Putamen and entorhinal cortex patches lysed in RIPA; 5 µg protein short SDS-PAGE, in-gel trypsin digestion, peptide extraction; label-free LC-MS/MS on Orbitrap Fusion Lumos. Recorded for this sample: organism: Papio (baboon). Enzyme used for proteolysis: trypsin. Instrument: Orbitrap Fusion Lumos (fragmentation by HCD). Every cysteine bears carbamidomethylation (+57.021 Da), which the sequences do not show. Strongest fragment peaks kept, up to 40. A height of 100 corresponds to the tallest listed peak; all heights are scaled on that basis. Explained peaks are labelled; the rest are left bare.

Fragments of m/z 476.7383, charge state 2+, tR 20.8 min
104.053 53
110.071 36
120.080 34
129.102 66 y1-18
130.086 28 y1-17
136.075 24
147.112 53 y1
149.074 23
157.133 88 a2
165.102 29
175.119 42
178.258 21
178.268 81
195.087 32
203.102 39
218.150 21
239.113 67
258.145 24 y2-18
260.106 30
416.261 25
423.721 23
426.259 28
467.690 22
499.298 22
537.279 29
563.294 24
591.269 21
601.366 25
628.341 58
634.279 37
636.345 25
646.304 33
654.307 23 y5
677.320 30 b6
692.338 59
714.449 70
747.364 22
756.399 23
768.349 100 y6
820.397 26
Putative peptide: AINVQEEK with a sodium ion in place of a proton (+21.982 Da); the site is not settled - strong
Protein: Spectrin alpha chain, non-erythrocytic 1 (SPTAN1, A0A2I3MT40)